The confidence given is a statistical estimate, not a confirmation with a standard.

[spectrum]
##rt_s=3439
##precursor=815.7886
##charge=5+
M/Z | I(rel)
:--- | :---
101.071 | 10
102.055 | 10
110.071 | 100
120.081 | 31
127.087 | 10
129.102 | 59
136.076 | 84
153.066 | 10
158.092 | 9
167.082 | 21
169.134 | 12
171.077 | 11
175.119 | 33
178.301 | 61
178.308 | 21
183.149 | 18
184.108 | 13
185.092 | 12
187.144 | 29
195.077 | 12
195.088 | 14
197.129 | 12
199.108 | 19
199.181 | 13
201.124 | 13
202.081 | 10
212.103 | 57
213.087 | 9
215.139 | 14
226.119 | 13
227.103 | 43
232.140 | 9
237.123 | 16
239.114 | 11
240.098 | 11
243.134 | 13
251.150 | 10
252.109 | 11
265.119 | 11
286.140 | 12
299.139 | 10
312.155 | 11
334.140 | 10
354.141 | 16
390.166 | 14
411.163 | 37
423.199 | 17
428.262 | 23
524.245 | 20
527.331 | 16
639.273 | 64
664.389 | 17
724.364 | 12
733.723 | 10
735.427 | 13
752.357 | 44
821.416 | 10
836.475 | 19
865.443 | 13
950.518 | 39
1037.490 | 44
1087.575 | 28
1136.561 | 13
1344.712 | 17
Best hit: DTHGIDILGDVIESSTYSPNPEYYGSLHNTAHVM[Oxidation]LGR (90%)
Chemical formula: C177H268N48O61S
Explained intensity: 52%
Backbone bonds with an ion: 10 of 36
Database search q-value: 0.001
From protein: Tyrosinase copper-binding domain-containing protein (O3P69_015363, A0AAW0T582)
Protein positions: 340-376
Precursor neutral mass: 4073.907 Da
Peak annotations: 102.055 -> imm. E, 110.071 -> imm. H, 136.076 -> imm. Y, 158.092 -> y1-NH3, 175.119 -> y1, 232.140 -> y2, 286.140 -> GID internal, 354.141 -> b3, 390.166 -> PEY internal, 411.163 -> b4, 423.199 -> HGID internal, 428.262 -> y4-CH4SO, 524.245 -> b5, 527.331 -> y5-CH4SO, 639.273 -> b6, 664.389 -> y6-CH4SO, 724.364 -> a7, 735.427 -> y7-CH4SO, 752.357 -> b7, 836.475 -> y8-CH4SO, 865.443 -> b8, 950.518 -> y9-CH4SO, 1037.490 -> b10, 1087.575 -> y10-CH4SO, 1136.561 -> b11, 1344.712 -> y13-CH4SO

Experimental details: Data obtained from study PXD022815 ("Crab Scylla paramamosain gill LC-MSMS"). The sample comes from Scylla paramamosain. Digestion was done with trypsin. The mass spectrometer used was Orbitrap Fusion Lumos, with HCD as the fragmentation method.